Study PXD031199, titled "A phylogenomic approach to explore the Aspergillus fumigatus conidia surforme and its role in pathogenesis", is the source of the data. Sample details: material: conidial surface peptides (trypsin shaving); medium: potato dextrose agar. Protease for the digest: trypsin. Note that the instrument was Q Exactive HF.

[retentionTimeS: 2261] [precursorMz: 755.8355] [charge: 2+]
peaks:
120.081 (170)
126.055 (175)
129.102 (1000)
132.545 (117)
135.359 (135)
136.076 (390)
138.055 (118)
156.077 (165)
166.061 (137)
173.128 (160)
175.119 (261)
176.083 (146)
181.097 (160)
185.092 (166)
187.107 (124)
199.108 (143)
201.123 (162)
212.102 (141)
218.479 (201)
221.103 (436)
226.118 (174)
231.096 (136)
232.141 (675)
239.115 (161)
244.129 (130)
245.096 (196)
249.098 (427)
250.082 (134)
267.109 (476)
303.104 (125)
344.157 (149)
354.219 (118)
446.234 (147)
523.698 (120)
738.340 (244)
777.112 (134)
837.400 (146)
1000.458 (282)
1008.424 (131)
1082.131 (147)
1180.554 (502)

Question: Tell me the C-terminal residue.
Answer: That is arginine (R).

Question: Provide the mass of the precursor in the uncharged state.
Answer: With 1.00728 as the proton mass, (m/z − 1.00728) × 2 = 1509.656 Da.

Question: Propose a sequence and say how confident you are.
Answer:
#1 EHPM[+15.9949]YVYEVDGR [99%]

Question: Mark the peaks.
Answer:
ion	m/z
y2	232.141
y10-CH4SO	1180.554
b2	267.109
b2-H2O	249.098
imm. Y	136.076
y8	1000.458
y1	175.119
y6	738.340
a2	239.115
y4	446.234
y7	837.400

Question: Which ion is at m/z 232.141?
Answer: It is y2 at m/z 232.141: the last 2 residues (GR), charge 1+.

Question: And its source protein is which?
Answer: Laccase abr2 (abr2, E9RBR0, Aspergillus fumigatus), residues 300 to 311; number of other genes with the same peptide: 6.

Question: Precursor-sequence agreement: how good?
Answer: By calculation the m/z is 755.8352, which means an error of +0.4 ppm.

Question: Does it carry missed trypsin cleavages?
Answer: Count: 0.